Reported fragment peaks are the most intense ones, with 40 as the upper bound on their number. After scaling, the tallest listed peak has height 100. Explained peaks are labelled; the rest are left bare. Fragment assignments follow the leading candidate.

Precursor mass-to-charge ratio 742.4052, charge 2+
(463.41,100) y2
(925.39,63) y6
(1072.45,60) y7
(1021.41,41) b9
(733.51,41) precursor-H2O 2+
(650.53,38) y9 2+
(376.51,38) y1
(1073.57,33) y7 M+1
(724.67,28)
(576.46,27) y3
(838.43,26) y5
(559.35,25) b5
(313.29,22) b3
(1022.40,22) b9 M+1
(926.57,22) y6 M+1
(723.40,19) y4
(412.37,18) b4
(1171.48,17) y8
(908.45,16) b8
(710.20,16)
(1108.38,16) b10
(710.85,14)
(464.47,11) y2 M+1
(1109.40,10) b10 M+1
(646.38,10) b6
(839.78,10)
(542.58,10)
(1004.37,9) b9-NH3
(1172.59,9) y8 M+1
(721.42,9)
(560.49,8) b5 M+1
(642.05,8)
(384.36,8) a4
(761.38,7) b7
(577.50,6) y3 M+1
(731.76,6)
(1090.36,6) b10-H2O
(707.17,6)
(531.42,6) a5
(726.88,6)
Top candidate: LAQVFSDM[Oxidation]ISK[TMT6plex]
Est. probability: 0.99
Not ruled out: none in contention
Calculated monoisotopic mass: 1482.7955 Da; Intensity explained: 87%; Cleavages seen: 9 of 10; Protein: Transferrin receptor protein 1 (Tfrc, Q62351); Protein's organism: Mus musculus

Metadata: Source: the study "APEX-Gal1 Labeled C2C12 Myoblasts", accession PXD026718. Taxon: Mus musculus. The sample: strain: C2C12; material: myoblast cells; treatment: APEX-galectin-1 proximity labeling; extract: streptavidin enrichment of biotinylated proteins. Protease: trypsin. The mass spectrometer used was Orbitrap Fusion, with CID as the fragmentation method. Fragment masses are of low resolution, good to about 0.5 m/z.